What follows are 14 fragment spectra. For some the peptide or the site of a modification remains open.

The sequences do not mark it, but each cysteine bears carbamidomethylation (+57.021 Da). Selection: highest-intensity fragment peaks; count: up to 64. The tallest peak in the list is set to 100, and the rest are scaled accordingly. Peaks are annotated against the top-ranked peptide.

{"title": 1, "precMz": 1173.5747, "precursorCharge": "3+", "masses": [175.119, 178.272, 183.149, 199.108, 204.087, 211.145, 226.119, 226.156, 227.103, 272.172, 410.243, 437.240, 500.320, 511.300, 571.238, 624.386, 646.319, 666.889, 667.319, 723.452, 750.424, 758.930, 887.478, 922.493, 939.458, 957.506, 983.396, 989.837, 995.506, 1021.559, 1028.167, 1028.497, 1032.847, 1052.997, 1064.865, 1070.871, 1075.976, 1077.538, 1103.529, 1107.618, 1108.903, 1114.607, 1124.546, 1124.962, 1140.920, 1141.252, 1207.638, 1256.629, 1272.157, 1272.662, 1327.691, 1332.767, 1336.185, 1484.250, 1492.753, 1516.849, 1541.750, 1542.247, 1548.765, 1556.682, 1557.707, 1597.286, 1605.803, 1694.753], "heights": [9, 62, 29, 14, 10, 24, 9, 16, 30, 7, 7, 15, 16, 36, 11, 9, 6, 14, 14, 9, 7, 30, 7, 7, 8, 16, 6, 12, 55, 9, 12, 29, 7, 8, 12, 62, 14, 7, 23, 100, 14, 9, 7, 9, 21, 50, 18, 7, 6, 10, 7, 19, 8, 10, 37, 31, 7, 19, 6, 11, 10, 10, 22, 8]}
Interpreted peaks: 175.119 is y1 | 272.172 is y2 | 511.300 is y5 | 624.386 is y6 | 723.452 is y7 | 1107.618 is y11 | 1332.767 is y13 | 666.889 is y13++ | 1516.849 is y15 | 758.930 is y15++ | 887.478 is y17++ | 1256.629 is y24++ | 1541.750 is y29++ | 1103.529 is y31+++ | 211.145 is b2 | 437.240 is b4 | 957.506 is y19-H3PO4++ | 1021.559 is y20-H3PO4++ | 1114.607 is y22-H3PO4++ | 1207.638 is y24-H3PO4++ | 1272.157 is y25-H3PO4++ | 1336.185 is y26-H3PO4++ | 1492.753 is y29-H3PO4++ | 1605.803 is y31-H3PO4++ | 183.149 is a2 | 1140.920 is precursor-H3PO4+++ | 199.108 is int(PE-CO) | 226.156 is int(PK) | 227.103 is int(PE) | 410.243 is int(PSPK) | 571.238 is int(PSEQE) | 1141.252 is precursor-H3PO4+++ isotope | 1272.662 is y25-H3PO4++ isotope | 1542.247 is y29++ isotope
Putative peptide: PLPEPSEQEGESVKAS(+79.97)QEPSPKPGTEVIPAAPR, high
Intensity explained: 60%; Backbone bonds with an ion: 12 of 32

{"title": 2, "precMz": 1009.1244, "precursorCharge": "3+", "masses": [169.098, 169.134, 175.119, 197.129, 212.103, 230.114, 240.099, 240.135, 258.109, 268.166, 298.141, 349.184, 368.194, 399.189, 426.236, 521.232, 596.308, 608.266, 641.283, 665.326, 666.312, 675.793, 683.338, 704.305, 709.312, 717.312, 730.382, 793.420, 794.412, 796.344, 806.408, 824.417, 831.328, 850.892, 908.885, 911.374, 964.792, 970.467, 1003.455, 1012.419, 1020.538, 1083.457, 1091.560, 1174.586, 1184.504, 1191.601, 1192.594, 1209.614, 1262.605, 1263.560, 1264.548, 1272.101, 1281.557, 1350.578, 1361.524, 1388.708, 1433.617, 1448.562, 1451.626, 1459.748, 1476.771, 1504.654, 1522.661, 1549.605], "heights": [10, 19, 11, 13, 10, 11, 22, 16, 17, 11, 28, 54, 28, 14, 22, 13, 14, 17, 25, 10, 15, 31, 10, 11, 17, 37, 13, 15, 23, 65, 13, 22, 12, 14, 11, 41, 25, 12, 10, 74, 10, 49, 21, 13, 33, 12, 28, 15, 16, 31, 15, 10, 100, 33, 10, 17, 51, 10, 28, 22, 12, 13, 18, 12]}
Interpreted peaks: 175.119 is y1 | 349.184 is y3 | 521.232 is y5 | 608.266 is y6 | 709.312 is y7 | 796.344 is y8 | 911.374 is y9 | 1012.419 is y10 | 1083.457 is y11 | 1184.504 is y12 | 1281.557 is y13 | 641.283 is y13++ | 1448.562 is y14 | 1549.605 is y15 | 908.885 is y18++ | 258.109 is b2 | 683.338 is b6 | 1209.614 is b11 | 1476.771 is b14 | 1350.578 is y14-H3PO4 | 675.793 is y14-H3PO4++ | 1451.626 is y15-H3PO4 | 1522.661 is y16-H3PO4 | 240.099 is b2-H2O | 368.194 is b3-H2O | 665.326 is b6-H2O | 666.312 is b6-NH3 | 793.420 is b7-H2O | 794.412 is b7-NH3 | 1191.601 is b11-H2O | 1192.594 is b11-NH3 | 596.308 is b11-H2O++ | 1388.708 is b13-NH3 | 1459.748 is b14-NH3 | 730.382 is b14-NH3++ | 230.114 is a2 | 1003.455 is precursor-NH3+++ | 169.098 is int(PA) | 169.134 is int(PV-CO) | 197.129 is int(PV) | 268.166 is int(PVA) | 298.141 is int(PAE) | 399.189 is int(PAET) | 426.236 is int(EKPA)
Putative peptide: QEKPAEKPAETPVATS(+79.97)PTATDSTSGDSSR, very high
Intensity explained: 74%; Backbone bonds with an ion: 16 of 28

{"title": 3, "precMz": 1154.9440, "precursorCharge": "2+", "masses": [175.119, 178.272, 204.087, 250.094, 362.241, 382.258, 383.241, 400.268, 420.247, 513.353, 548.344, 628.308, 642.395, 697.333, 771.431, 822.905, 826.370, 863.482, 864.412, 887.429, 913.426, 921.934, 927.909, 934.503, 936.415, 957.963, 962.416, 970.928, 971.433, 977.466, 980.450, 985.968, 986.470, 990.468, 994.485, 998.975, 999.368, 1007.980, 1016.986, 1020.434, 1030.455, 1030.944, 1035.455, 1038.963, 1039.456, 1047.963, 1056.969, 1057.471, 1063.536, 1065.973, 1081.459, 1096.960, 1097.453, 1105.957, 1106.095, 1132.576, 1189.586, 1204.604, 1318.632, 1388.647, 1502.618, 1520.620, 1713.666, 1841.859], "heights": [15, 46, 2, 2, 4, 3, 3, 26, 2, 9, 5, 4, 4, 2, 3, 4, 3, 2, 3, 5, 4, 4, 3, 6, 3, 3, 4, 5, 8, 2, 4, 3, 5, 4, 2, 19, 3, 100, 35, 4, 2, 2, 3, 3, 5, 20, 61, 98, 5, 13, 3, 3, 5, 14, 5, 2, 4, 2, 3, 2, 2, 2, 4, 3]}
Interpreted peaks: 175.119 is y1 | 400.268 is y3 | 513.353 is y4 | 642.395 is y5 | 771.431 is y6 | 934.503 is y7 | 1063.536 is y8 | 382.258 is y3-H2O | 383.241 is y3-NH3 | 1132.576 is y9-H3PO4 | 1189.586 is y10-H3PO4 | 1318.632 is y11-H3PO4 | 936.415 is y15-H3PO4++ | 628.308 is b6-H3PO4 | 1105.957 is precursor-H3PO4++
Putative peptide: TAS(+79.97)ETRS(+79.97)EGS(+79.97)EYEEIPKR, low; T(+79.97)ASETRS(+79.97)EGS(+79.97)EYEEIPKR, very low
Same sequence; the site is what is uncertain.

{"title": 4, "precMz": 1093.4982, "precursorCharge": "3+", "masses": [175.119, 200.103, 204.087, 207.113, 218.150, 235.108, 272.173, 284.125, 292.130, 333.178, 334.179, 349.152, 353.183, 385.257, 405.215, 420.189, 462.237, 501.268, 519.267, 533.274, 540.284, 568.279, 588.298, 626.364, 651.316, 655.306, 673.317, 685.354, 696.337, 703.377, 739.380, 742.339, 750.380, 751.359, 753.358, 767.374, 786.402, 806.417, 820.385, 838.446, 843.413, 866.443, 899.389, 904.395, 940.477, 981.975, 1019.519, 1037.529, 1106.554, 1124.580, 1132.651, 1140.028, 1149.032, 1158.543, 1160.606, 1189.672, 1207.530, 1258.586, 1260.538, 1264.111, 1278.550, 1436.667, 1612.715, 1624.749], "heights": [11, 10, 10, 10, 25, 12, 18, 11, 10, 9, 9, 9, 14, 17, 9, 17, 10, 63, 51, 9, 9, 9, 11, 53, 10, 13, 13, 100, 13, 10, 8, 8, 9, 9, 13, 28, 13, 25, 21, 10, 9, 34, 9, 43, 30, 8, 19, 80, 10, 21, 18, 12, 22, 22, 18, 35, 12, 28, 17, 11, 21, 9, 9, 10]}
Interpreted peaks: 218.150 is y2 | 333.178 is y3 | 501.268 is y5 | 588.298 is y6 | 685.354 is y7 | 786.402 is y8 | 940.477 is y10 | 1037.529 is y11 | 519.267 is y11++ | 235.108 is b2 | 405.215 is b4 | 568.279 is b5 | 696.337 is b6 | 767.374 is b7 | 866.443 is b8 | 334.179 is y7-H2O++ | 1019.519 is y11-H2O | 1106.554 is y12-H2O | 207.113 is a2 | 540.284 is a5 | 739.380 is a7 | 838.446 is a8 | 200.103 is int(QA) | 284.125 is int(PAD) | 292.130 is int(YQ) | 349.152 is int(GYQ) | 353.183 is int(PPGT) | 420.189 is int(GYQA) | 462.237 is int(LGYQ)
Putative peptide: AYLGYQAVPSGSSGSLSTSS(+79.97)SSSPPGTPSPADAK, very low; AYLGYQAVPSGSSGSLSTS(+79.97)SSSSPPGTPSPADAK, very low; AYLGYQAVPS(+79.97)GSSGSLSTSSSSSPPGTPSPADAK, very low; AYLGYQAVPSGSSGSLS(+79.97)TSSSSSPPGTPSPADAK, very low
Same sequence; the site is what is uncertain.

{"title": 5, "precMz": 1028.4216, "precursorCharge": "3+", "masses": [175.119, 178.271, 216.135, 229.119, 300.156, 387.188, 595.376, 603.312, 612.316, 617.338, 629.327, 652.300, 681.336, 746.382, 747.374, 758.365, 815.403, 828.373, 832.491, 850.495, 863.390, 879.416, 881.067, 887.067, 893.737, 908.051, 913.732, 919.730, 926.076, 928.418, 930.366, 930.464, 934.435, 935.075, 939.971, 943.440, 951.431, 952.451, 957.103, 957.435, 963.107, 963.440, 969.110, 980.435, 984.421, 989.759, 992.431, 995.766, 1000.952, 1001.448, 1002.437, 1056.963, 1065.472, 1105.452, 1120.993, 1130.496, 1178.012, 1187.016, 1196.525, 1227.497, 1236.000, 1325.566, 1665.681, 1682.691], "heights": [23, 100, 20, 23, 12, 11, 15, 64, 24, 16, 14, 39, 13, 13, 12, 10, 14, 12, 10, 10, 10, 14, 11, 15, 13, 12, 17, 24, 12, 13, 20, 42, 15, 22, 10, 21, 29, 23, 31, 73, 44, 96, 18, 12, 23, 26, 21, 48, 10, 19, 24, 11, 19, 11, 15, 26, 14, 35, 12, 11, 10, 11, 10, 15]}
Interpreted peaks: 175.119 is y1 | 617.338 is y6 | 746.382 is y7 | 652.300 is y11++ | 229.119 is b2 | 300.156 is b3 | 387.188 is b4 | 629.327 is b6 | 758.365 is b7 | 1002.437 is b9 | 1325.566 is b12 | 815.403 is y8-H3PO4 | 603.312 is y11-H3PO4++ | 992.431 is y18-H3PO4++ | 1236.000 is y22-H3PO4++ | 984.421 is b9-H2O | 1682.691 is b16-H3PO4 | 930.366 is b17-H2O++ | 995.766 is precursor-H3PO4+++ | 747.374 is y7 isotope
Putative peptide: IDASKNEEDEGHSNSS(+79.97)PRHS(+79.97)EAATAQR, high; IDASKNEEDEGHS(+79.97)NSSPRHS(+79.97)EAATAQR, very low
Same sequence; the site is what is uncertain.
Intensity explained: 30%; Backbone bonds with an ion: 11 of 26

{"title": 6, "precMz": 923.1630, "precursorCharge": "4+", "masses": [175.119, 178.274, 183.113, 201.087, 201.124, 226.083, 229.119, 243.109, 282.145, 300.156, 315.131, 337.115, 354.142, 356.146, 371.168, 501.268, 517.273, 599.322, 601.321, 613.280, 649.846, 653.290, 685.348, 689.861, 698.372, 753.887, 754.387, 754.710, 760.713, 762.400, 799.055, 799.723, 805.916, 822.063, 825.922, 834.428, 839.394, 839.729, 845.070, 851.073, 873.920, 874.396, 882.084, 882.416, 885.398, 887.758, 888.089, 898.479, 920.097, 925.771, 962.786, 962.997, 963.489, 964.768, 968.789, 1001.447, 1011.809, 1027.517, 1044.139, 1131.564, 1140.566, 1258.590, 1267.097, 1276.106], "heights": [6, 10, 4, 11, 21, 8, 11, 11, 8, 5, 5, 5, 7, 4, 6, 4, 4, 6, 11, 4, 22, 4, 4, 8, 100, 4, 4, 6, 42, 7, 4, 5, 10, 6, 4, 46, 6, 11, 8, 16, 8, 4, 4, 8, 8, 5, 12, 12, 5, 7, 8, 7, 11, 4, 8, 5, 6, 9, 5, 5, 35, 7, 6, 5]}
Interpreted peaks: 175.119 is y1 | 517.273 is y9++ | 601.321 is y11++ | 649.846 is y12++ | 698.372 is y13++ | 762.400 is y14++ | 805.916 is y15++ | 834.428 is y16++ | 898.479 is y17++ | 599.322 is y17+++ | 962.997 is y18++ | 1027.517 is y19++ | 685.348 is y19+++ | 1140.566 is y21++ | 760.713 is y21+++ | 799.055 is y22+++ | 229.119 is b2 | 300.156 is b3 | 689.861 is y13-NH3++ | 753.887 is y14-NH3++ | 825.922 is y16-NH3++ | 1131.564 is y21-H2O++ | 1276.106 is y24-H3PO4++ | 282.145 is b3-H2O | 653.290 is b6-H2O | 201.124 is a2 | 201.087 is int(AE) | 243.109 is int(NQ) | 315.131 is int(AEN) | 356.146 is int(PEE) | 371.168 is int(NQQ) | 613.280 is int(PEEEK) | 754.387 is y14-NH3++ isotope | 963.489 is y18++ isotope
Putative peptide: EVAENQQNQS(+79.97)SDPEEEKGSQPPPAAESQSSLRR, low; EVAENQQNQSS(+79.97)DPEEEKGSQPPPAAESQSSLRR, low
Same sequence; the site is what is uncertain.

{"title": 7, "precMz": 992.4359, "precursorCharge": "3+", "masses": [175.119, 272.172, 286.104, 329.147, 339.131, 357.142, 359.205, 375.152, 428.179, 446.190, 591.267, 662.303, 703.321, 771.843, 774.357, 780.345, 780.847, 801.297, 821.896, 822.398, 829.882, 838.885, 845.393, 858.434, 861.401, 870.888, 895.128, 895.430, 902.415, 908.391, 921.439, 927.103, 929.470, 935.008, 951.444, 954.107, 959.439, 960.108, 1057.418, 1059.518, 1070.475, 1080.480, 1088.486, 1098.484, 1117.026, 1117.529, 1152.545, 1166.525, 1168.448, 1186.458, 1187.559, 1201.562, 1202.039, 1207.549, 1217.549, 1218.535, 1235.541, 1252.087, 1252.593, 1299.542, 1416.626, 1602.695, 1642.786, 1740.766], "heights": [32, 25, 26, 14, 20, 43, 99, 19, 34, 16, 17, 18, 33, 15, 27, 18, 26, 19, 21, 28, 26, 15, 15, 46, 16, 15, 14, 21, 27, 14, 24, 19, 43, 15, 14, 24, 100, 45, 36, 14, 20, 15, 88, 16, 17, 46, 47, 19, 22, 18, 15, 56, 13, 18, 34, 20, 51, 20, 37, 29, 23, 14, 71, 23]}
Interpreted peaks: 175.119 is y1 | 359.205 is y3 | 801.297 is y7 | 1057.418 is y11 | 1186.458 is y12 | 1299.542 is y13 | 1740.766 is y18 | 870.888 is y18++ | 375.152 is b4 | 446.190 is b5 | 1098.484 is b12 | 1235.541 is b13 | 838.885 is b18++ | 895.430 is b19++ | 703.321 is y7-H3PO4 | 774.357 is y8-H3PO4 | 845.393 is y9-H3PO4 | 902.415 is y10-H3PO4 | 959.439 is y11-H3PO4 | 1088.486 is y12-H3PO4 | 1168.448 is y12-H2O | 1642.786 is y18-H3PO4 | 821.896 is y18-H3PO4++ | 1117.026 is y24-H3PO4++ | 1152.545 is y25-H3PO4++ | 1252.087 is y27-H3PO4++ | 286.104 is b3-H2O | 357.142 is b4-H2O | 428.179 is b5-H2O | 908.391 is b10-H2O | 1080.480 is b12-H2O | 780.345 is b17-H2O++ | 780.847 is b17-NH3++ | 829.882 is b18-H2O++ | 951.444 is b20-NH3++ | 1070.475 is a12 | 1207.549 is a13 | 822.398 is y18-H3PO4++ isotope | 1252.593 is y27-H3PO4++ isotope
Putative peptide: ESSAAQAGSHATHPGTSVLEGGAAGSMS(+79.97)PSR, high; ESSAAQAGSHATHPGTSVLEGGAAGS(+79.97)MSPSR, very low
Same sequence; the site is what is uncertain.
Intensity explained: 67%; Backbone bonds with an ion: 10 of 30

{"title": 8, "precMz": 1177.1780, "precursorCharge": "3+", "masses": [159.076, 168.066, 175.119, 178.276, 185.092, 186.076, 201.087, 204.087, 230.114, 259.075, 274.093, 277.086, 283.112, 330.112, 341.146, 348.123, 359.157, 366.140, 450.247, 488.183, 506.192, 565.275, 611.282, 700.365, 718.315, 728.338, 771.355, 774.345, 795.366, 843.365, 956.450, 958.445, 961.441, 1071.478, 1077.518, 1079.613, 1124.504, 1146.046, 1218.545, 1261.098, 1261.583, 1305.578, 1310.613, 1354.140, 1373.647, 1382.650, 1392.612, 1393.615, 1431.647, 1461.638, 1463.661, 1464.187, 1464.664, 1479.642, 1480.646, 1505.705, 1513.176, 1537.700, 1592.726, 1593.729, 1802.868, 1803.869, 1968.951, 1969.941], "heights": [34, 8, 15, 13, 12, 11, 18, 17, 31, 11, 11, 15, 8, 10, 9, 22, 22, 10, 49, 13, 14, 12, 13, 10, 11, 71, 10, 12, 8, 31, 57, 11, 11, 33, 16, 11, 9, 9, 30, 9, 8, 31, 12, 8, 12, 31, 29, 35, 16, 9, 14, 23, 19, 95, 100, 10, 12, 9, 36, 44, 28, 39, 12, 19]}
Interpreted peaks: 175.119 is y1 | 450.247 is y3 | 565.275 is y4 | 728.338 is y5 | 843.365 is y6 | 956.450 is y7 | 1071.478 is y8 | 1218.545 is y9 | 1305.578 is y10 | 1392.612 is y11 | 1479.642 is y12 | 1592.726 is y13 | 1802.868 is y15 | 1124.504 is y29+++ | 159.076 is b2 | 230.114 is b3 | 359.157 is b4 | 506.192 is b5 | 1461.638 is y12-H2O | 1968.951 is y17-H2O | 1393.615 is y24-H2O++ | 341.146 is b4-H2O | 488.183 is b5-H2O | 185.092 is int(PS) | 201.087 is int(AE) | 259.075 is int(EM(+15.99)-H2O) | 277.086 is int(EM(+15.99)) | 330.112 is int(AEM(+15.99)-H2O) | 348.123 is int(AEM(+15.99)) | 1480.646 is y12 isotope | 1593.729 is y13 isotope | 1803.869 is y15 isotope | 1969.941 is y17-H2O isotope
Putative peptide: SAAEM(+15.99)YGSVTEHPS(+79.97)PSPLLSSSFDLDYDFQR, low; SAAEM(+15.99)YGSVTEHPSPS(+79.97)PLLSSSFDLDYDFQR, very low; SAAEM(+15.99)YGS(+79.97)VTEHPSPSPLLSSSFDLDYDFQR, very low
Same sequence; the site is what is uncertain.

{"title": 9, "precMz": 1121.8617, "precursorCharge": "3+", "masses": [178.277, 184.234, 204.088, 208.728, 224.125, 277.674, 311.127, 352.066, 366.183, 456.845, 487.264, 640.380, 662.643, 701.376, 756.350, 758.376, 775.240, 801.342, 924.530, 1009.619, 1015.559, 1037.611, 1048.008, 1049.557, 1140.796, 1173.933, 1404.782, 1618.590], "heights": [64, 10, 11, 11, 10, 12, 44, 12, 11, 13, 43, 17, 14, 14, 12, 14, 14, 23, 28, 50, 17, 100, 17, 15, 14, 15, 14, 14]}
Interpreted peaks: -
Putative peptide: unassigned

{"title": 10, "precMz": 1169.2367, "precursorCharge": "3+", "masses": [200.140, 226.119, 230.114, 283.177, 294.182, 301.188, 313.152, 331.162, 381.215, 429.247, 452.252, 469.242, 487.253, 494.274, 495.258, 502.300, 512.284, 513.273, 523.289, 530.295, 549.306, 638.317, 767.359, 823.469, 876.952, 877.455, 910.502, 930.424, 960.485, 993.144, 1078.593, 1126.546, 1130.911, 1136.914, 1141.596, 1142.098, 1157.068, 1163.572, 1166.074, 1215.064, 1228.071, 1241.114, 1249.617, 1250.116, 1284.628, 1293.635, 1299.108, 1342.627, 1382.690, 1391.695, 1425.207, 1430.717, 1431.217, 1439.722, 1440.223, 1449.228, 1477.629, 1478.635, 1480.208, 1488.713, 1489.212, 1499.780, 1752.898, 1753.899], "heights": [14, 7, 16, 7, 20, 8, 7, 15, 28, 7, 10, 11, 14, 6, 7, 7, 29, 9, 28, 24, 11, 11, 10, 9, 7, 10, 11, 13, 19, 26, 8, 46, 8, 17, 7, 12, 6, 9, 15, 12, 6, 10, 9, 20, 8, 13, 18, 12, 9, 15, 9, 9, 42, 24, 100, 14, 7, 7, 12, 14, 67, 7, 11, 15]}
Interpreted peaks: 294.182 is y2 | 381.215 is y3 | 452.252 is y4 | 523.289 is y5 | 638.317 is y6 | 767.359 is y7 | 930.424 is y8 | 1126.546 is y10 | 1477.629 is y13 | 1488.713 is y27++ | 200.140 is b2 | 301.188 is b3 | 429.247 is b4 | 530.295 is b5 | 823.469 is b8 | 910.502 is b9 | 1078.593 is b11 | 1249.617 is y23-H3PO4++ | 1439.722 is y27-H3PO4++ | 1480.208 is y27-NH3++ | 283.177 is b3-H2O | 512.284 is b5-H2O | 513.273 is b5-NH3 | 1141.596 is b22-H3PO4++ | 502.300 is a5 | 1163.572 is precursor-NH3+++ | 226.119 is int(PQ) | 230.114 is int(TQ) | 313.152 is int(TQT-H2O) | 331.162 is int(TQT) | 549.306 is int(PPVSPA) | 1142.098 is b22-H3PO4++ isotope | 1250.116 is y23-H3PO4++ isotope | 1478.635 is y13 isotope
Putative peptide: AKTQTPPVSPAPQPTEERLPSS(+79.97)PVYEDAASFK, high; AKTQTPPVSPAPQPTEERLPS(+79.97)SPVYEDAASFK, very low
Same sequence; the site is what is uncertain.
Intensity explained: 48%; Backbone bonds with an ion: 16 of 31

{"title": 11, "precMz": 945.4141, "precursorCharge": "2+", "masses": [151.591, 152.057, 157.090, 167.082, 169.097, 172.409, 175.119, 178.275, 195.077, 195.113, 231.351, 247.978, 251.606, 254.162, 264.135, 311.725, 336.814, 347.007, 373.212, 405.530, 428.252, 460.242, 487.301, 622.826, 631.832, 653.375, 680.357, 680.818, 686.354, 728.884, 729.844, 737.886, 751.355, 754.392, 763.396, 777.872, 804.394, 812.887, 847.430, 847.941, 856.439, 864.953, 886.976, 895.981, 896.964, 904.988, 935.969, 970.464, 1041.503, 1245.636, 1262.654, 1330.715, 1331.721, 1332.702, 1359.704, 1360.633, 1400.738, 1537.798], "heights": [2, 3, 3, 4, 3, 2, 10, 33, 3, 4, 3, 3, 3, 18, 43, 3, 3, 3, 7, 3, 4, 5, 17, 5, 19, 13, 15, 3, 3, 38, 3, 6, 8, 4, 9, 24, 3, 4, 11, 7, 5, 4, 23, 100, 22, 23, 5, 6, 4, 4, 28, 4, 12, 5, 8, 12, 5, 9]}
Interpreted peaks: -
Putative peptide: not identified

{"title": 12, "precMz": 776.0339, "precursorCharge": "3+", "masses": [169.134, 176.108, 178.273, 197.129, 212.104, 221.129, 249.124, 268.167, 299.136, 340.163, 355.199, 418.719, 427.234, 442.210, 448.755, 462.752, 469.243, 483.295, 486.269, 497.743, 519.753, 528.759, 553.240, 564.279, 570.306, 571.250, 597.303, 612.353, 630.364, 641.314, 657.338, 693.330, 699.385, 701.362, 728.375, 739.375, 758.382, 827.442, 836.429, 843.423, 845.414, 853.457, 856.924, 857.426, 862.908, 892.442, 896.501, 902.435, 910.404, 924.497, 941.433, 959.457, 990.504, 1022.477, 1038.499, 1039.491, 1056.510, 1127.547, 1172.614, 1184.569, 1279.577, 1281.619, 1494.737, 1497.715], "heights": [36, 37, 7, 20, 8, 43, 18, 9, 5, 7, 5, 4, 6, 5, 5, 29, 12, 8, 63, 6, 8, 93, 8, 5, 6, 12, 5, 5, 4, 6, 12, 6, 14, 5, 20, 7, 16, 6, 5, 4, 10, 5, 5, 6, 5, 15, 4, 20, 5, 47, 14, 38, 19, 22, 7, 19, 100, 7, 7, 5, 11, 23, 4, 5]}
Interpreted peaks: 486.269 is y4 | 701.362 is y6 | 758.382 is y7 | 845.414 is y8 | 902.435 is y9 | 959.457 is y10 | 1056.510 is y11 | 528.759 is y11++ | 1127.547 is y12 | 564.279 is y12++ | 1184.569 is y13 | 1281.619 is y14 | 641.314 is y14++ | 941.433 is y19++ | 1039.491 is y21++ | 693.330 is y21+++ | 249.124 is b2 | 469.243 is y4-NH3 | 597.303 is y5-NH3 | 1038.499 is y11-H2O | 519.753 is y11-H2O++ | 1497.715 is y16-H3PO4 | 856.924 is y18-H3PO4++ | 892.442 is y19-H3PO4++ | 990.504 is y21-H3PO4++ | 427.234 is b4-H2O | 1172.614 is b12-H3PO4 | 221.129 is a2 | 169.134 is int(PV-CO) | 197.129 is int(PV) | 212.104 is int(PN) | 268.167 is int(PVA) | 299.136 is int(PGGS) | 340.163 is int(QPN) | 355.199 is int(PVAS) | 483.295 is int(PVASK) | 630.364 is int(PVASKF) | 857.426 is y18-H3PO4++ isotope
Putative peptide: FTPVASKFS(+79.97)PGAPGGSGSQPNQK, high; FTPVAS(+79.97)KFSPGAPGGSGSQPNQK, very low
Same sequence; the site is what is uncertain.
Intensity explained: 70%; Backbone bonds with an ion: 12 of 22

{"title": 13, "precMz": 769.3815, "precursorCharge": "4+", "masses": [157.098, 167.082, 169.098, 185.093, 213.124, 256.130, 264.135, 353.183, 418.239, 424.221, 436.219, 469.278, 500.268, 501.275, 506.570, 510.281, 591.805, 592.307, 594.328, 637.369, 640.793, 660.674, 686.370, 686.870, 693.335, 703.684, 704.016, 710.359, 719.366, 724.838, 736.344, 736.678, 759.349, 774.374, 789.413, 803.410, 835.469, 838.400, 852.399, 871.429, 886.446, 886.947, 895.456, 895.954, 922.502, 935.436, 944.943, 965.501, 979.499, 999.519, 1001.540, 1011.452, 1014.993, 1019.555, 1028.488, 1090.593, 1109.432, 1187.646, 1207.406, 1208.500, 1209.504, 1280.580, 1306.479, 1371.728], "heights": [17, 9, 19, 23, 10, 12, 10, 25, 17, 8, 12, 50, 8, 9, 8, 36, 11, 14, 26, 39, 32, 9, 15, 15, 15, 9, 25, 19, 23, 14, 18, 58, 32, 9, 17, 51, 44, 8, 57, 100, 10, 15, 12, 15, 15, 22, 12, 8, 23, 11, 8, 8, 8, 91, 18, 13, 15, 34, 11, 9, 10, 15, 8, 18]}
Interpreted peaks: -
Putative peptide: no confident match

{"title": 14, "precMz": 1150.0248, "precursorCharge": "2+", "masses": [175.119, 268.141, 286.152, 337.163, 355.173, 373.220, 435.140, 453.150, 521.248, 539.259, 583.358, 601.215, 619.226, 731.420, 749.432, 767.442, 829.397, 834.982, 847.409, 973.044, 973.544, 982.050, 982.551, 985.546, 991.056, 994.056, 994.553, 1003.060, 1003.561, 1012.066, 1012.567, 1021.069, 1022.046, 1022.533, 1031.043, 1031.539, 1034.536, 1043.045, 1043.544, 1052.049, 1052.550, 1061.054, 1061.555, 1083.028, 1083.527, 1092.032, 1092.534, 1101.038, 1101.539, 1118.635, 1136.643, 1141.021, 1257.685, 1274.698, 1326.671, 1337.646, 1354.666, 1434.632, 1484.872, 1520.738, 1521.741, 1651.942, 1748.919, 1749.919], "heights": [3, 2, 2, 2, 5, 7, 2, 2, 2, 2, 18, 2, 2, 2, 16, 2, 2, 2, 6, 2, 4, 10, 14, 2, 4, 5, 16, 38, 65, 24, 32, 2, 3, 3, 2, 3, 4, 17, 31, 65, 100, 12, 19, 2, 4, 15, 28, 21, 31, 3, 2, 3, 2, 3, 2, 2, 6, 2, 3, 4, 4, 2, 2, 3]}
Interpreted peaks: 175.119 is y1 | 373.220 is y3 | 583.358 is y5 | 847.409 is y7 | 286.152 is b2 | 453.150 is b3 | 749.432 is y7-H3PO4 | 829.397 is y7-H2O | 1118.635 is y11-H3PO4 | 1484.872 is y14-H3PO4 | 1748.919 is y16-H3PO4 | 268.141 is b2-H2O | 355.173 is b3-H3PO4 | 435.140 is b3-H2O | 619.226 is b5-H3PO4 | 1354.666 is b12-H3PO4 | 1434.632 is b12-H2O | 1101.038 is precursor-H3PO4++ | 1141.021 is precursor-H2O++ | 1101.539 is precursor-H3PO4++ isotope | 1749.919 is y16-H3PO4 isotope
Putative peptide: ERS(+79.97)PS(+79.97)PLRGNVVPS(+79.97)PLPTR, very high
Intensity explained: 20%; Backbone bonds with an ion: 6 of 18

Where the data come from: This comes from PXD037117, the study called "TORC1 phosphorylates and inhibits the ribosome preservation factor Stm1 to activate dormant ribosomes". Species in the dataset: Saccharomyces cerevisiae and Homo sapiens. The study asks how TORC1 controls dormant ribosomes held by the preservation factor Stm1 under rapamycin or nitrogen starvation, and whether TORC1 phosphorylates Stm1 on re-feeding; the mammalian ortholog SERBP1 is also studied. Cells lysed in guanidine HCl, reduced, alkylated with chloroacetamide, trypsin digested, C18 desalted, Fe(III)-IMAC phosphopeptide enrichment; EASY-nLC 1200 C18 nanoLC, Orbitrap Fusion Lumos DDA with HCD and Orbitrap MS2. Measurements were performed with Orbitrap Fusion Lumos as the instrument.